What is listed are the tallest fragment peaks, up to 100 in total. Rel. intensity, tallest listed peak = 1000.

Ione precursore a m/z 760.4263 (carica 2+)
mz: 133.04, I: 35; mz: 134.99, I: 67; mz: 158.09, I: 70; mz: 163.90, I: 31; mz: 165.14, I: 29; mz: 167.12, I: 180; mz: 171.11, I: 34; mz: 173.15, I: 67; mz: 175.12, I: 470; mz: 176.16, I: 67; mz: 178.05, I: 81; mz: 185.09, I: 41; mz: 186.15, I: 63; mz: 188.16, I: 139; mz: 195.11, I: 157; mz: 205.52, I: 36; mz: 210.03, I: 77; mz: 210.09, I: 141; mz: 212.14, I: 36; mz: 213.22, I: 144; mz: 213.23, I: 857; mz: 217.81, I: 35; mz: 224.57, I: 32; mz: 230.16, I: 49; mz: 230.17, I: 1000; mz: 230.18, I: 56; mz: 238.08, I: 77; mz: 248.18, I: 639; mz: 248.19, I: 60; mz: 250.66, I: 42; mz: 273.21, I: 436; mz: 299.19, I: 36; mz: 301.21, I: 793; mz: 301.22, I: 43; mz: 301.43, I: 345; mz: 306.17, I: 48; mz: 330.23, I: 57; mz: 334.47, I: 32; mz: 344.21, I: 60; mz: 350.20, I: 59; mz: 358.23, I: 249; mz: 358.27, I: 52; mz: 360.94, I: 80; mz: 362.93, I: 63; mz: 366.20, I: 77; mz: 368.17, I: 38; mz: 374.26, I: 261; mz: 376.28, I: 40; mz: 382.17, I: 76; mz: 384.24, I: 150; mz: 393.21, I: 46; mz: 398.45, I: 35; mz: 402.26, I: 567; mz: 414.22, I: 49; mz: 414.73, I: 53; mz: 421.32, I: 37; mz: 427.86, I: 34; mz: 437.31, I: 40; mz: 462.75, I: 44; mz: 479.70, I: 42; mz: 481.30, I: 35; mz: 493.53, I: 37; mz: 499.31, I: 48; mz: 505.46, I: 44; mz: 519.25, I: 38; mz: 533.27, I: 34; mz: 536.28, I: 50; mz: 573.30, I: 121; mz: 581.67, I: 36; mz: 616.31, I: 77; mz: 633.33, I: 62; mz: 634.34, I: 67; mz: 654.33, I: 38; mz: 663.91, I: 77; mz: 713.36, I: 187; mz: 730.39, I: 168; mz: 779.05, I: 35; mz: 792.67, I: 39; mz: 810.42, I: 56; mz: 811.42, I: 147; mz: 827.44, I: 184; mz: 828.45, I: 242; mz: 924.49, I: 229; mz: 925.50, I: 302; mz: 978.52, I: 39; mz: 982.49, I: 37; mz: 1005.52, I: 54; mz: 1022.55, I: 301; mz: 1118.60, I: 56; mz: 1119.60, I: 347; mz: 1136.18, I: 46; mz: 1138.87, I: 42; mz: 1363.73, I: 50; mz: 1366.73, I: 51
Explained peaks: 175.12: y1 +R, 536.28: y4 +PTY, 633.33: y5 +P, 730.39: y6 +P, 827.44: y7 +P, 414.22: y7^2, 924.49: y8 +P, 462.75: y8^2, 1118.60: y10 +PP, 301.21: b1 +[TMT6plex]-A, 402.26: b2 +T, 499.31: b3 +P, 158.09: y1-NH3, 519.25: y4-NH3, 616.31: y5-NH3, 713.36: y6-NH3, 810.42: y7-NH3, 384.24: b2-H2O, 481.30: b3-H2O, 273.21: a1, 374.26: a2, 393.21: internal TPPP, 230.17: whole tag
Potential peptides: {"[TMT6plex]-ATPPPPPPPTYR": "secure"}
Modified residues: a TMT 6/10/11-plex tag on the N-terminus
Formula: C69[13C]4H111N16[15N]O18
Monoisotopic mass: 1518.8398 Da
Mass error: -1.1 ppm
Intensity explained: 42%
Bonds covered: 9 of 11
Protein's organism: Mus musculus

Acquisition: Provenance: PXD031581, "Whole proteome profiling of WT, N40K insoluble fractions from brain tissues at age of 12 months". Species: Mus musculus. Sample conditions: run type: fraction series; material: hippocampus; time: 12 months of age; extract: RIPA-insoluble fraction (8 M urea, 2% SDS); tmt mix: wild type and N40K transgenic; fraction: 35. The digestion used trypsin. The instrument in this experiment was Q Exactive HF; ions were fragmented by HCD.